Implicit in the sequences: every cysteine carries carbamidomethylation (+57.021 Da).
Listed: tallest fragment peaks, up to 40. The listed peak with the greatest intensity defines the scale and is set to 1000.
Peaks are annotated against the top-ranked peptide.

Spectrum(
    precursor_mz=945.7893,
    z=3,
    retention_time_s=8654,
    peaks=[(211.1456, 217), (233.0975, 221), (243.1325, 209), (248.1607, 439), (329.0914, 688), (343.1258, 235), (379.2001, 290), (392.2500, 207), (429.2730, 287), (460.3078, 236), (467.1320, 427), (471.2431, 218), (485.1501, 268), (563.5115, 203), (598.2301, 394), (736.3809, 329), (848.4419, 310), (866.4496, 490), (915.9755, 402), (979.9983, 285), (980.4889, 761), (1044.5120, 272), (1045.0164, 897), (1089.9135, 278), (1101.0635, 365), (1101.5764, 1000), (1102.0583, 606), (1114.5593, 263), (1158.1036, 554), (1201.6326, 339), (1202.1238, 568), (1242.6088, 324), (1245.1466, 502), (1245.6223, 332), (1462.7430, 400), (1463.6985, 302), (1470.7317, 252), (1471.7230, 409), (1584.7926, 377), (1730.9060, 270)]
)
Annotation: 233.0975: int MT; 248.1607: y2; 329.0914: b3-H2O; 379.2001: y3; 866.4496: y14^2; 915.9755: y15^2; 980.4889: y16^2; 1045.0164: y17^2; 1101.5764: y18^2; 1114.5593: y9; 1158.1036: y19^2; 1201.6326: y20^2; 1202.1238: y20^2 isotope; 1245.1466: y21^2; 1471.7230: y12; 1584.7926: y13
Interpretation: EGCSSLLEEVFLDLEQHLN[Deamidated]ELMTK (0.55) / EGCSSLLEEVFLDLEQ[Deamidated]HLNELMTK (0.35)
Neutral mass: 2834.346 Da

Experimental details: The material is from Cricetulus griseus. Conditions of this sample: strain: CHO-K1 (monoclonal antibody producing); material: cells; medium: SFM-II; treatment: temperature shift to 31 °C. The enzyme used for digestion was trypsin. Instrument and fragmentation method: Orbitrap Eclipse, HCD.